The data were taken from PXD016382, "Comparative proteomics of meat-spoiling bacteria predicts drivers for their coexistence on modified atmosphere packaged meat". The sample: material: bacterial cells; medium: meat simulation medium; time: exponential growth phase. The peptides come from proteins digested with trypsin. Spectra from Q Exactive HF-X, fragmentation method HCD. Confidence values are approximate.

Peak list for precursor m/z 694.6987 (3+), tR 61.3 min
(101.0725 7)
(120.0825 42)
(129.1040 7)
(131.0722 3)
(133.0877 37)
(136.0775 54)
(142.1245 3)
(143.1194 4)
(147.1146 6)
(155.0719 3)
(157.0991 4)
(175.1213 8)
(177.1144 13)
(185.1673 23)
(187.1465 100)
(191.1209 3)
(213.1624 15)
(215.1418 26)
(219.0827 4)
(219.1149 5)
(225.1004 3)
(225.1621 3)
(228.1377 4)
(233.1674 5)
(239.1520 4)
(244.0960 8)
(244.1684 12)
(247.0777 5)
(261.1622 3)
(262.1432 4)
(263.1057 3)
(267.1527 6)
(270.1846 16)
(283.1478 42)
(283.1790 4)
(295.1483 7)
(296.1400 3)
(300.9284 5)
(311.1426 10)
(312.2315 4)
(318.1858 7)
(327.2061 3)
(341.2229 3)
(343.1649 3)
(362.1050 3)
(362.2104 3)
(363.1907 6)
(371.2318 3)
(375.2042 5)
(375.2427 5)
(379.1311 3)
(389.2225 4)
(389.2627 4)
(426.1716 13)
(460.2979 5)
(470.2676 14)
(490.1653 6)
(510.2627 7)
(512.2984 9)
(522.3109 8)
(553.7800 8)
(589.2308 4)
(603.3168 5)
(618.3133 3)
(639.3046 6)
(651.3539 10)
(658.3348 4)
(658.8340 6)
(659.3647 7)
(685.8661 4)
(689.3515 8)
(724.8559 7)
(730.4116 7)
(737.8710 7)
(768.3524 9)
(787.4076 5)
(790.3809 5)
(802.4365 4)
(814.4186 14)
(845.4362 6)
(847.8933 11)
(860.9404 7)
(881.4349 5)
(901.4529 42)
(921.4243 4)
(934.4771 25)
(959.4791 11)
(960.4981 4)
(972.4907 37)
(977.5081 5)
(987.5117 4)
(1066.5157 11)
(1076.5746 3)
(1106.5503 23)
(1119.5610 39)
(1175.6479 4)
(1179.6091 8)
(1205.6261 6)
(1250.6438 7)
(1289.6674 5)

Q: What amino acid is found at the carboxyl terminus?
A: Lysine, i.e. K.

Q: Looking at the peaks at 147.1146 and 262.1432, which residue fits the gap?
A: For a gap of 115.0286, the match is aspartate (D), with residue mass 115.0269.

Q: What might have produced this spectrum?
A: TIFFVSHALGQIEEFTDK
Confidence: 99%

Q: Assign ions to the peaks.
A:
y1 +K: 147.1146
y2 +D: 262.1432
y3 +T: 363.1907
y4 +F: 510.2627
y5 +E: 639.3046
y6 +E: 768.3524
y7 +I: 881.4349
y9 +GQ: 1066.5157
y10 +L: 1179.6091
y11 +A: 1250.6438
y13^2+ +SH: 737.8710
y14^2+ +V: 787.4076
y15^2+ +F: 860.9404
y16^2+ +F: 934.4771
b2 +TI: 215.1418
b3 +F: 362.2104
y1-18: 129.1040
b17-18^2+: 959.4791
a2: 187.1465
SHA internal: 296.1400
imm. Q: 101.0725
imm. F: 120.0825
Probable co-eluting peptide: VGIFASYESFLR [z=2] - b2 157.0991, y1 175.1213, b3 270.1846, y4 522.3109, y5 651.3539, y6 814.4186, y7 901.4529, y8 972.4907, y9 1119.5610, y11 1289.6674